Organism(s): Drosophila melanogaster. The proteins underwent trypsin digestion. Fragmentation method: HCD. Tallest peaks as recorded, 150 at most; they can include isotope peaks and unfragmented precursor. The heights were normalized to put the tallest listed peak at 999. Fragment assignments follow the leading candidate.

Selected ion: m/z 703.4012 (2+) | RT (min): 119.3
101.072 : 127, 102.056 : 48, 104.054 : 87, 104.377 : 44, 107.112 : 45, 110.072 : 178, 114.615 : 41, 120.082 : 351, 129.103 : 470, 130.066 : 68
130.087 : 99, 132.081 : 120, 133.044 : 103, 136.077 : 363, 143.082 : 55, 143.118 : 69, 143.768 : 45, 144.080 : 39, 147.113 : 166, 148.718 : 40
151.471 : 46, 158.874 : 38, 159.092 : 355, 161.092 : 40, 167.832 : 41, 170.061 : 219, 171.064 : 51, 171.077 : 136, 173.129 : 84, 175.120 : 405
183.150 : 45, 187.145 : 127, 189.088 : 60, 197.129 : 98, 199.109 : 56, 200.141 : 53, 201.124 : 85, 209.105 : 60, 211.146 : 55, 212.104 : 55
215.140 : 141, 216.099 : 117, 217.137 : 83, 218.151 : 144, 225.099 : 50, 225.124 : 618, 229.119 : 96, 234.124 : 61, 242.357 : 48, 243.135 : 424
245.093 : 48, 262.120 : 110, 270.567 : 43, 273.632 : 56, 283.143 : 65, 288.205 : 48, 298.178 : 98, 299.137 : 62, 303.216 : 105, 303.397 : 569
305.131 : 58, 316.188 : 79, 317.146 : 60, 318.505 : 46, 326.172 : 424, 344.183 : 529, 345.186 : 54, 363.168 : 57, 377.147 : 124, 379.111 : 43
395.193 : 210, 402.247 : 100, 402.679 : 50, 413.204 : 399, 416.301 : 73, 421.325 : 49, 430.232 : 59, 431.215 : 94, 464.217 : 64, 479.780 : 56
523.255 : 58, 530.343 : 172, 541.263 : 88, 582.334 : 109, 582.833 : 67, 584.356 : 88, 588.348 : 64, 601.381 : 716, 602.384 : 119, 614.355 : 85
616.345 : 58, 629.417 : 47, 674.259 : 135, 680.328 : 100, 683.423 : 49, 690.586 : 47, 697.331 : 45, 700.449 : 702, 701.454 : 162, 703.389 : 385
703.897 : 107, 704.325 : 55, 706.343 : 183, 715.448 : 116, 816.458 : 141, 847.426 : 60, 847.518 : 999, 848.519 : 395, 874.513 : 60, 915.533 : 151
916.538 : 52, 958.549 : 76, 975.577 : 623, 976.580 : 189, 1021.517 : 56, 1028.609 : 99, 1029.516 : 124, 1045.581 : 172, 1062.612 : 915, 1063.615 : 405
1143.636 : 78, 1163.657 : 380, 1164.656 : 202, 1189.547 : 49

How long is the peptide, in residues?
12 amino acid residues.

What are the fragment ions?
ion	m/z
y7	847.518
y9	1062.612
y5	601.381
y6	700.449
y8	975.577
b2-H2O	225.124
b3	344.183
b3-H2O	326.172
b2	243.135
y1	175.120
y9 13C	1063.615
b4-H2O	413.204
y7 13C	848.519
y10	1163.657
imm F	120.082
y10 13C	1164.656
y8 13C	976.580
b6	706.343
y4	530.343
y9-NH3	1045.581
y6 13C	701.454
a2	215.140
int(TS-H2O)	171.077
imm Q	101.072
y5 13C	602.384
int(SQ)	216.099
y10^2	582.334
y2	303.216
b4	431.215
b5-H2O	541.263
y5-NH3	584.356
a3	316.188
y8-NH3	958.549
y3	416.301
y10^2 13C	582.833
int(TSQF)	464.217
int(TSQ-H2O)	299.137
int(TS)	189.088
int(TSQ)	317.146
int(LTSQ)	430.232
b11^2	616.345
int(SQF)	363.168
y8-NH3^2	479.780
b3 13C	345.186
y6-NH3	683.423
a1	102.056
int(TS-CO)	161.092

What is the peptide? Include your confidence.
[Acetyl]-SLTSQFVANLKR (good, 90%)

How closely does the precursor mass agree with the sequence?
Using the theoretical m/z of 703.3935, one obtains an error of +10.9 ppm.

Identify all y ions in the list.
y1, y2, y3, y4, y5, y6, y7, y8, y9 and y10.

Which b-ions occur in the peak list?
b2, b3, b4, b6 and b11.

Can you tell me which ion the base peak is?
The peak at m/z 847.518 is y7: the last 7 residues (FVANLKR), charge 1+.